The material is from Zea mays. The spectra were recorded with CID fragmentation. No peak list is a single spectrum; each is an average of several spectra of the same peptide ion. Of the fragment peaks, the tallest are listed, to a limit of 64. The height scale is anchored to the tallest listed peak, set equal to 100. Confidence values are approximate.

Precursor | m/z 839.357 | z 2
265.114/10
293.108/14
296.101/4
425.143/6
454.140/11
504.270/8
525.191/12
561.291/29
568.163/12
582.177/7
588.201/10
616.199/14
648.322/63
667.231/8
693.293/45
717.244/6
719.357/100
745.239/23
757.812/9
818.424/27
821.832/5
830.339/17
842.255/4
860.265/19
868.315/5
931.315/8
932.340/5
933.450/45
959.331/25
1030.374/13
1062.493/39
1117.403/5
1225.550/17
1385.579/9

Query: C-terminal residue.
That is arginine (R).

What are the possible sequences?
1) YEC[Carbamidomethyl]YEDVASGSEIR (confidence 99%)

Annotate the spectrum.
{"y7": 719.357, "y6": 648.322, "y9": 933.450, "y12²⁺": 693.293, "y10": 1062.493, "y5": 561.291, "y8": 818.424, "b7": 959.331, "b5": 745.239, "b6": 860.265, "y11": 1225.550, "precursor-H2O²⁺": 830.339, "b4": 616.199, "b2": 293.108, "b8": 1030.374, "internal-C[Carbamidomethyl]YED": 568.163, "a4": 588.201, "a2": 265.114, "y12": 1385.579, "y13²⁺": 757.812, "y4": 504.270, "internal-EC[Carbamidomethyl]YE": 582.177, "a3": 425.143, "a5": 717.244, "b9": 1117.403, "b6-H2O": 842.255}